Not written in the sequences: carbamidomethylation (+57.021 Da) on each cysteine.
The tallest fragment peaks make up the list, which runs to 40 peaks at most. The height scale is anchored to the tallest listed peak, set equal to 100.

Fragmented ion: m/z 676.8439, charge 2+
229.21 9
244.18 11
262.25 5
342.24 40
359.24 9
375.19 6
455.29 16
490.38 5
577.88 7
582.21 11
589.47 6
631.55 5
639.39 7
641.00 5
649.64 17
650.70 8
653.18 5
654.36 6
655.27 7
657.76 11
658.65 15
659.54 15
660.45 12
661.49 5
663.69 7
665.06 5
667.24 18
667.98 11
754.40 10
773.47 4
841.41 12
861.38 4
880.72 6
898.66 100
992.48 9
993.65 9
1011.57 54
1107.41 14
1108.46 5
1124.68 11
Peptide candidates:
1. NNLLGSDTYLSR, near certain, 99%
Chemical formula: C57H93N17O21 | Calculated monoisotopic mass: 1351.6732 Da | Mass error: +0.0 ppm | Share of listed intensity explained: 56% | Backbone bonds with an ion: 8 of 11 | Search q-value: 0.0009 | Source protein: Uncharacterized oxidoreductase YKL107W (YKL107W, P34251) | Precursor neutral mass: 1351.673 Da | Stretches of unproven order: T8-Y9, S11-R12
Fragment assignments: y2 = 262.25, y3 = 375.19, y5 = 639.39, y6 = 754.40, y7 = 841.41, y8 = 898.66, y9 = 1011.57, y10 = 1124.68, b2 = 229.21, b3 = 342.24, b4 = 455.29, y2-H2O = 244.18, parent-H2O++ = 667.98

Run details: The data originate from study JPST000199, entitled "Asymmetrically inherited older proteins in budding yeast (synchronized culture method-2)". Derived from Saccharomyces cerevisiae. Sample details: run type: fraction series; material: mother cells; time: one synchronized cell cycle from virgin G1 cells; fraction: 8. Proteolysis: trypsin. The spectra were recorded on LTQ Orbitrap. Fragments were measured at unit resolution, so match them within 0.5 m/z.